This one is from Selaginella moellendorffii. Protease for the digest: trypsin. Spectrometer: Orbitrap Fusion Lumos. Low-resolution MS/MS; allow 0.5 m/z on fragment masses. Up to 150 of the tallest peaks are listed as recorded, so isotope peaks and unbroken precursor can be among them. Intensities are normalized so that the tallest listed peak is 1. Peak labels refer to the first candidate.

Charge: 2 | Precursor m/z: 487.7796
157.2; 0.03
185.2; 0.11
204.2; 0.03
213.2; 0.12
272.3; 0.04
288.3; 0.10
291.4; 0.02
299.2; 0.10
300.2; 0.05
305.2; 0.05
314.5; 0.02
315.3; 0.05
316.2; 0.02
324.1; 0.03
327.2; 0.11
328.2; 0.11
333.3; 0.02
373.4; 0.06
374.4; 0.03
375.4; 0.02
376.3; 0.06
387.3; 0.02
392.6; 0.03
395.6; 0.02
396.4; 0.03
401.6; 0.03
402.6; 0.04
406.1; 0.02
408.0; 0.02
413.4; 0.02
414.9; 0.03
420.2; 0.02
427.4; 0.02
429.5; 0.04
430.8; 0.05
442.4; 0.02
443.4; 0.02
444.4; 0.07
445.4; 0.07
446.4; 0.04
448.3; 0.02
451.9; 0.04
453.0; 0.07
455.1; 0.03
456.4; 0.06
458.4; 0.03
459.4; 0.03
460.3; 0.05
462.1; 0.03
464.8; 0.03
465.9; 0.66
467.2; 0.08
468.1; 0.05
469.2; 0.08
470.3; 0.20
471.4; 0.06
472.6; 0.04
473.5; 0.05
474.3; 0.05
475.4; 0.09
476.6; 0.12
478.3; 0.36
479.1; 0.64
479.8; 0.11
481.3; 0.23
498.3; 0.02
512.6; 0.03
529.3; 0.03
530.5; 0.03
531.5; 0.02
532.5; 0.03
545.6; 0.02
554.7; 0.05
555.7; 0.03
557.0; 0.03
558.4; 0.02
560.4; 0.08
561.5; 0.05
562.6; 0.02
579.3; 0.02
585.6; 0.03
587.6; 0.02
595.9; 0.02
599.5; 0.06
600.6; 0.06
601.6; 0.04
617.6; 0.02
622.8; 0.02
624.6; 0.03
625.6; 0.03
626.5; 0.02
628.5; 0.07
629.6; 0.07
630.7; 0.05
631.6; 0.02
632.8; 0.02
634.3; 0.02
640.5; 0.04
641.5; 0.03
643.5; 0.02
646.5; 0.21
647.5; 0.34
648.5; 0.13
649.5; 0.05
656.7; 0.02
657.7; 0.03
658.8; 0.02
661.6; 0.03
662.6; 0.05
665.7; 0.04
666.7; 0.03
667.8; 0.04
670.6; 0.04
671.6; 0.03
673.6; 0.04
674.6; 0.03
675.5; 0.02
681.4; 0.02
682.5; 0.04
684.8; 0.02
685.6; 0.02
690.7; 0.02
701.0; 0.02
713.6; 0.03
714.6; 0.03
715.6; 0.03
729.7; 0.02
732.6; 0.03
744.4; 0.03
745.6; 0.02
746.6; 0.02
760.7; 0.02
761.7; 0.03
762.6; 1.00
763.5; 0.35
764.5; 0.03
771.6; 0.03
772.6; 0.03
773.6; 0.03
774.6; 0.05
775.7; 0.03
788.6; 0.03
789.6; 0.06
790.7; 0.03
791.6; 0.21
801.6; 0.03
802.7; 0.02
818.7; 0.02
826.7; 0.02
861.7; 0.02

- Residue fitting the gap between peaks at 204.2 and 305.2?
  Taking the difference yields 101.0, in agreement with threonine (T), residue mass 101.0.

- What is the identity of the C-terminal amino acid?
  K = lysine.

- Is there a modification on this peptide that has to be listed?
  None to report.

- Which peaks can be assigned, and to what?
  y2 +GK at 204.2 | y3 +T at 305.2 | y4 +A at 376.3 | y6 +AI at 560.4 | y7 +S at 647.5 | y8 +D at 762.6 | b2 +LV at 213.2 | b3 +D at 328.2 | b6 +SAI at 599.5 | b7 +A at 670.6 | b8 +T at 771.6 | y3-NH3 at 288.3 | a2 at 185.2 | parent-H2O 2+ at 479.1 | y7 M+1 at 648.5 | y8 M+1 at 763.5

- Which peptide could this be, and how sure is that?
  LVDSAIATGK
Estimated probability: 0.99

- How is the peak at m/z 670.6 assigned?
  The peak at m/z 670.6 is b7: the first 7 residues (LVDSAIA), charge 1+.